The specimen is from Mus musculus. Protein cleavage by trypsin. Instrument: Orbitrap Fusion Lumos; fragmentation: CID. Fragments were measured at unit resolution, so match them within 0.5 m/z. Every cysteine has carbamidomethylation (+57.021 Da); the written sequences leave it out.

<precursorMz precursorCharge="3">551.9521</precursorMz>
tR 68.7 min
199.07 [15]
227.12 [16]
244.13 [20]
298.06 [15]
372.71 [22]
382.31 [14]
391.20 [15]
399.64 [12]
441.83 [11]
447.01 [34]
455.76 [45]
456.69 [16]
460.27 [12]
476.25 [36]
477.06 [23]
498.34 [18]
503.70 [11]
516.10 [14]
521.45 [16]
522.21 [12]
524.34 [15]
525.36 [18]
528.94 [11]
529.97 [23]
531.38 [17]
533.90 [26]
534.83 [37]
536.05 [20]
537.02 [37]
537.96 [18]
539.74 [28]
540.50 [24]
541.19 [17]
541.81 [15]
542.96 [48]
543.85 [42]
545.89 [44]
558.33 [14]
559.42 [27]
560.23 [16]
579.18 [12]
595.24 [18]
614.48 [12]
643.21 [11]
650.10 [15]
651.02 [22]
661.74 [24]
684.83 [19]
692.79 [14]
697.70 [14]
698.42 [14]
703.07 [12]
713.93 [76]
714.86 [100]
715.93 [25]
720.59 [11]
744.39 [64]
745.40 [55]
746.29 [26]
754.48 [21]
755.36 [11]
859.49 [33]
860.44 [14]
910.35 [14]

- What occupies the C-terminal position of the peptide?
  That is lysine (K).

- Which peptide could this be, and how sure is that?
  * QDHLTWEWNLAIK, near certain

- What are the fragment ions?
  558.33 (y5); 744.39 (y6); 372.71 (y6++); 244.13 (b2); 595.24 (b5); 391.20 (b6++); 910.35 (b7); 455.76 (b7++); 476.25 (b4-H2O); 754.48 (b12++ or y12-H2O++); 545.89 (precursor-H2O+++)

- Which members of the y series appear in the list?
  y5 and y6.

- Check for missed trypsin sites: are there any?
  Missed cleavages: none.